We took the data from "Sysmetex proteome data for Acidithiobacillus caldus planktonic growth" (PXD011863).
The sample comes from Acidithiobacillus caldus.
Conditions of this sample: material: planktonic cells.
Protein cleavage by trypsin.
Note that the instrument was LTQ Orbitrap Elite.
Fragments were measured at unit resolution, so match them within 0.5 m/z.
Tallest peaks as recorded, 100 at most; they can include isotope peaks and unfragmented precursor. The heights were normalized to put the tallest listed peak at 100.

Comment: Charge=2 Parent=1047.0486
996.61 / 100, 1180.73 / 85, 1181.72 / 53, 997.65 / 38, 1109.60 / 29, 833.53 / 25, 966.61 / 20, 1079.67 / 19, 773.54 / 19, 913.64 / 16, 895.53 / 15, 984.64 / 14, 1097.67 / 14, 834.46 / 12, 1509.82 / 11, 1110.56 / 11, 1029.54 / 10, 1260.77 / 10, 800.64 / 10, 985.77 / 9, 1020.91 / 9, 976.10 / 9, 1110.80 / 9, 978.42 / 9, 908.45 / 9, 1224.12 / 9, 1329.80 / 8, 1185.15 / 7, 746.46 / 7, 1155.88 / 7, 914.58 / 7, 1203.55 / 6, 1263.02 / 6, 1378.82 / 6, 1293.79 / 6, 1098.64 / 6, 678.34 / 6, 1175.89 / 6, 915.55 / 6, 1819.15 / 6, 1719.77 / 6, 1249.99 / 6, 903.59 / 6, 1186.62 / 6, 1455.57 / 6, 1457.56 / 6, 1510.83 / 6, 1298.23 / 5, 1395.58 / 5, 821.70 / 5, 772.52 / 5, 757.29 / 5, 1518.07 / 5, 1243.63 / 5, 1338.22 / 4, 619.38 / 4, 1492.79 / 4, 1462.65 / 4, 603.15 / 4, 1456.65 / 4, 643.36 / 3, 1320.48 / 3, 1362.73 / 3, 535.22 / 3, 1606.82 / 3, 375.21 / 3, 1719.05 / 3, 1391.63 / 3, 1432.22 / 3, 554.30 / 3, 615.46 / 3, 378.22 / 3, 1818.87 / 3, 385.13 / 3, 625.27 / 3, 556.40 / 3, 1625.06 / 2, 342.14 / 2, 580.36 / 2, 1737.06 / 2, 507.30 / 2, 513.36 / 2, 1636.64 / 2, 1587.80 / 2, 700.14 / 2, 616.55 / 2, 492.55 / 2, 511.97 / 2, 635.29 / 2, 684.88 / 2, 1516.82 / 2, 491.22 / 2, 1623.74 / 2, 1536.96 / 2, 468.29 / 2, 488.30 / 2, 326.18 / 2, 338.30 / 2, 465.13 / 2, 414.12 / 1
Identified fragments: y3 +VEK = 375.21 | y6 +EEL = 746.46 | y7 +S = 833.53 | y8 +Y = 996.61 | y9 +I = 1109.60 | y10 +A = 1180.73 | y11 +I = 1293.79 | y13 +DT = 1509.82 | b7 = 800.64 | b8 +I = 913.64 | b9 +A = 984.64 | b10 +I = 1097.67 | b11 +Y = 1260.77 | y13-NH3 = 1492.79 | b8-H2O = 895.53 | b9-H2O = 966.61 | b10-H2O = 1079.67 | b12-H2O = 1329.80 | b14-H2O = 1587.80 | a5 = 556.40 | a7 = 772.52 | y7 M+1 = 834.46 | b8 M+1 = 914.58 | b9 M+1 = 985.77 | y8 M+1 = 997.65 | b10 M+1 = 1098.64 | y9 M+1 = 1110.56 | y10 M+1 = 1181.72 | y13 M+1 = 1510.83
Possible peptides:
1. VEELLDTIAIYSEELVEK - 99%
Mods: none
Formula: C94H153N19O34
Theoretical neutral mass: 2092.0827 Da
Precursor error: -0.0 ppm
Intensity explained: 64%
Bonds covered: 8 of 17
Measured neutral mass: 2092.083 Da